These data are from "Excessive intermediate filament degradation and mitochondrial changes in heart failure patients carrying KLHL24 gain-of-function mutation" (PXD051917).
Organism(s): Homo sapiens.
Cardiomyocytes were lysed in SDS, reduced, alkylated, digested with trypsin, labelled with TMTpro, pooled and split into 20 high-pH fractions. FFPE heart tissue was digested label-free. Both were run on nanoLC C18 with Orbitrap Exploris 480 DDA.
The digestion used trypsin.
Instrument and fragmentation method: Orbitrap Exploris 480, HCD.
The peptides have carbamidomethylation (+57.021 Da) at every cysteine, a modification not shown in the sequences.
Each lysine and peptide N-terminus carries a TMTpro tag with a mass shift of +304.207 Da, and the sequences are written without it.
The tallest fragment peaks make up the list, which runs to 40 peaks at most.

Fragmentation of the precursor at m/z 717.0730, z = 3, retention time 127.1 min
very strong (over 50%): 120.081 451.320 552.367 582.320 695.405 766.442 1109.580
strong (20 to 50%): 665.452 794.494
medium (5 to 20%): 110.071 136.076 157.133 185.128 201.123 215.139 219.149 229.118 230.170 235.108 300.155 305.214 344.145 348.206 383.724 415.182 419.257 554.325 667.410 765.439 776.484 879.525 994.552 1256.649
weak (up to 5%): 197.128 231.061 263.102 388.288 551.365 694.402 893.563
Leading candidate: NYIALDDFVEITK
P(correct): 0.99
PTMs: only the fixed ones
Monoisotopic mass: 2148.1964 Da
Error: +0.4 ppm
Bonds covered: 12 of 12
Source protein: Wolframin (WFS1, O76024)
Protein positions: 240-252
Observed mass: 2148.197 Da
Assigned peaks:
451.320  y1
552.367  y2
665.452  y3
794.494  y4
893.563  y5
419.257  b1
582.320  b2
695.405  b3
766.442  b4
879.525  b5
994.552  b6
1109.580  b7
1256.649  b8
776.484  y4-H2O
554.325  a2
667.410  a3
157.133  int IA-CO
185.128  int IA
197.128  int IT-H2O
201.123  int LD-CO
215.139  int IT
229.118  int LD
231.061  int DD
235.108  int DF-CO
263.102  int DF
300.155  int ALD
344.145  int LDD
415.182  int ALDD
120.081  imm(F)
136.076  imm(Y)
305.214  whole tag